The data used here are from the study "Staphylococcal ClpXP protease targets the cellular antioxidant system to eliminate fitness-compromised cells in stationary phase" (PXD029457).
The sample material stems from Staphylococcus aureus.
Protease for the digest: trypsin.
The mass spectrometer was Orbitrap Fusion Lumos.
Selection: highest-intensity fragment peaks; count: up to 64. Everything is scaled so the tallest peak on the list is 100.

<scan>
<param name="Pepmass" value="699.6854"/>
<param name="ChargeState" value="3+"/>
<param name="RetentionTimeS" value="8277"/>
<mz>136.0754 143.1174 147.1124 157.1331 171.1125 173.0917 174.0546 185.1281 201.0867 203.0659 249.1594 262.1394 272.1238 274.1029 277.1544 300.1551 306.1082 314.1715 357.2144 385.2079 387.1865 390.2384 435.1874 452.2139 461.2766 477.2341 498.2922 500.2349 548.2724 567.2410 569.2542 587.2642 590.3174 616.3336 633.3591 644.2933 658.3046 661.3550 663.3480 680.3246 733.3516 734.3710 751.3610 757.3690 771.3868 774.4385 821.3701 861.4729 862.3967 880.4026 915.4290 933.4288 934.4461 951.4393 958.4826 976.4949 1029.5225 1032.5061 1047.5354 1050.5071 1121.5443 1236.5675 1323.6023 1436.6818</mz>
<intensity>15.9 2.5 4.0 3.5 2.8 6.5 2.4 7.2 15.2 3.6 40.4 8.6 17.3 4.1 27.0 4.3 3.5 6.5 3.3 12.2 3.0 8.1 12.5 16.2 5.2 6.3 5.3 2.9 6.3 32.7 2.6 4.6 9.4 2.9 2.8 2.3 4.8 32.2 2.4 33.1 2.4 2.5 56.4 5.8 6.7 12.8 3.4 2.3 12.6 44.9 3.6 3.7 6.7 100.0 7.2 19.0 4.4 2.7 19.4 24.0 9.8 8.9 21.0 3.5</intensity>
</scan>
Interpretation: YIIAEALSDAVAEALDW(kyn)DK
Confidence: probable, 90%
Alternative assignments: none in contention
Modifications: oxidation to kynurenine on W17; Theoretical neutral mass: 2096.0314 Da; Mass error: +1.4 ppm; Explained intensity: 90%; Backbone bonds with an ion: 17 of 18; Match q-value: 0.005
Annotation: y1 at 147.11; y2 at 262.14; y3 at 452.21; y4 at 567.24; y5 at 680.32; y6 at 751.36; y7 at 880.40; y8 at 951.44; y9 at 1050.51; y10 at 1121.54; y11 at 1236.57; y12 at 1323.60; y13 at 1436.68; b2 at 277.15; b3 at 390.24; b4 at 461.28; b5 at 590.32; b6 at 661.36; b7 at 774.44; b8 at 861.47; b9 at 976.49; b10 at 1047.54; y3-NH3 at 435.19; y6-H2O at 733.35; y7-H2O at 862.40; y8-H2O at 933.43; y9-H2O at 1032.51; b9-H2O at 958.48; b10-H2O at 1029.52; a2 at 249.16; a6 at 633.36; AV-CO internal at 143.12; IA-CO internal at 157.13; AV internal at 171.11; AE-CO internal at 173.09; IA internal at 185.13; AE internal at 201.09; SD internal at 203.07; AEA internal at 272.12; SDA internal at 274.10; VAE internal at 300.16; DW(kyn) internal at 306.11; IAE internal at 314.17; IAEA internal at 385.21; ALSD internal at 387.19; imm Y at 136.08